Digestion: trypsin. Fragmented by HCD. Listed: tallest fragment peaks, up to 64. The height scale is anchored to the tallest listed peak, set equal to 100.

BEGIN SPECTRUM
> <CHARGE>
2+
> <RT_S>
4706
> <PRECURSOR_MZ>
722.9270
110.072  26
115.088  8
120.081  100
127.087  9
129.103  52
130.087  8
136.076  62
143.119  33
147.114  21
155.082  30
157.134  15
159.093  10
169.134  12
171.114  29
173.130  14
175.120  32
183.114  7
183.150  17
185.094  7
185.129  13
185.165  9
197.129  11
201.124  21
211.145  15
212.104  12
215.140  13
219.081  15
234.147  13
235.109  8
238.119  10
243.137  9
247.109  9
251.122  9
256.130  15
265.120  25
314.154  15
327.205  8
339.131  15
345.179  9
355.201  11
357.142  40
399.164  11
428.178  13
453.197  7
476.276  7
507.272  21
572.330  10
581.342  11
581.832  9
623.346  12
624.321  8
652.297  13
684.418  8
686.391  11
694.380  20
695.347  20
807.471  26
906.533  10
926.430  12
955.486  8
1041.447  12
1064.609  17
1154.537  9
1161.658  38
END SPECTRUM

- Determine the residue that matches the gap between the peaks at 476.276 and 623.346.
  The match is phenylalanine (F): gap 147.070, residue mass 147.068.

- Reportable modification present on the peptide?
  None.

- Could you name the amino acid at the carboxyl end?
  That is lysine (K).

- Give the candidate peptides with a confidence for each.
  1) GIIPGTVLAFLESK | secure, 99%

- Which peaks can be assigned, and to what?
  {"120.081": "immonium F", "129.103": "y1-H2O", "130.087": "y1-NH3", "143.119": "a2", "147.114": "y1", "171.114": "b2", "234.147": "y2", "238.119": "int(PGT-H2O)", "256.130": "int(PGT)", "345.179": "y3-H2O", "355.201": "int(PGTV)", "476.276": "y4", "572.330": "y11-H2O²⁺", "581.342": "y11²⁺", "623.346": "y5", "694.380": "y6", "807.471": "y7", "906.533": "y8", "1064.609": "y10", "1161.658": "y11"}